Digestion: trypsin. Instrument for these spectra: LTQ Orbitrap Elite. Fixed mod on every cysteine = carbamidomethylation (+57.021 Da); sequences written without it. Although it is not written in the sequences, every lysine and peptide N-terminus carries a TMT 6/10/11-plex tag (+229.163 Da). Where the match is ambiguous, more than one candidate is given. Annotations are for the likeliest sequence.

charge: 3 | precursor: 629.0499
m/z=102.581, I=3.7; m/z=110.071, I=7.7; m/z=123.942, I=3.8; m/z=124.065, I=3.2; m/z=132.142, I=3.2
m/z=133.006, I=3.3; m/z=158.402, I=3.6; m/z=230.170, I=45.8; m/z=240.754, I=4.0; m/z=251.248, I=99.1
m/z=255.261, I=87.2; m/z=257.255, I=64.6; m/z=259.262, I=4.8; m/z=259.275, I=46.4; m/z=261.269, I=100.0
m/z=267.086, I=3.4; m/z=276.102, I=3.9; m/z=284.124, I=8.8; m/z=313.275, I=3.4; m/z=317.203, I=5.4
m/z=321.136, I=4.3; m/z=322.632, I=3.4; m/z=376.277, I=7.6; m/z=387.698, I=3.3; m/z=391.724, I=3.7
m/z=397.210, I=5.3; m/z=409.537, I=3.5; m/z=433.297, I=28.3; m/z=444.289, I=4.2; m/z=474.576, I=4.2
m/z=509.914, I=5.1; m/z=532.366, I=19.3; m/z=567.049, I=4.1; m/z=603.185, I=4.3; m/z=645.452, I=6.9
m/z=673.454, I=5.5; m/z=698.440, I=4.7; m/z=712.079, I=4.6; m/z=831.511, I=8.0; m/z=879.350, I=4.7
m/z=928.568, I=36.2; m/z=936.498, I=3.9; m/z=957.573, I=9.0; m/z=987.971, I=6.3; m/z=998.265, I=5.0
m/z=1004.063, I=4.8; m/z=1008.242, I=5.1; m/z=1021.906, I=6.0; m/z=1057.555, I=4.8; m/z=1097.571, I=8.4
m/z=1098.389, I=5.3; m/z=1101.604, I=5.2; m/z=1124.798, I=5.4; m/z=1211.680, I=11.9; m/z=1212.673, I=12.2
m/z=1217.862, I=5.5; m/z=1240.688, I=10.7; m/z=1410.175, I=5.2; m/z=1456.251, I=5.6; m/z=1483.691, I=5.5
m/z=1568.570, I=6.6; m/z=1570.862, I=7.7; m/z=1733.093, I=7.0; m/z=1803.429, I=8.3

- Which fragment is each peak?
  {"230.170": "whole tag", "317.203": "b1", "376.277": "y1", "433.297": "y2", "532.366": "y3", "645.452": "y4", "831.511": "y6", "928.568": "y7", "957.573": "b5", "1211.680": "y10", "1212.673": "y10 13C", "1240.688": "b8"}

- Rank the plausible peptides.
  SKPGEPGELVGK (99%)

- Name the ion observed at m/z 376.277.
  m/z 376.277 is due to y1, that is, the last residue (K), charge 1+.